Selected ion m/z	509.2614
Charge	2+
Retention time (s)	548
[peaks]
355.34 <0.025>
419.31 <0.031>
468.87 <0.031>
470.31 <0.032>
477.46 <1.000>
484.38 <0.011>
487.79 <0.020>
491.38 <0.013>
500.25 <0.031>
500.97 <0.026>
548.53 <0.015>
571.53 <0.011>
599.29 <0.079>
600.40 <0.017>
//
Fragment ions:
419.31 y3
470.31 b4
599.29 b5
600.40 b5 isotope
Match: RAIEEPM(ox)R [very likely]
Formula: C41H72N14O14S
Theoretical neutral mass: 1016.5073 Da
Mass error: +0.9 ppm
Matched intensity: 12%
Backbone bonds with an ion: 2 of 7
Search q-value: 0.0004
Protein match: Chaperonin GroEL (groL, A0A1F2PEH1)
Residues: 444-451
Measured neutral mass: 1016.508 Da
Order taken from the database: R1-E4, P6-R8

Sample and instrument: Organisms in this study: Acetobacterium wieringae and Anaerotignum neopropionicum DSM 3847. Experimental condition: strain: Acetobacterium wieringae strain JM + Anaerotignum neopropionicum DSM 3847; material: cell pellet; treatment: carbon monoxide with 20 mM acetate; medium: basal medium with 1 mM formate, 0.1 g/L yeast extract, 20 mM acetate, CO/N2/CO2 (50:30:20) headspace; time: day 4; extract: SDS lysate, in-gel trypsin digest; fraction: gel slice 2. Enzymatic digestion was performed using trypsin. Setup: LTQ Orbitrap, CID. Low-resolution MS/MS; allow 0.5 m/z on fragment masses.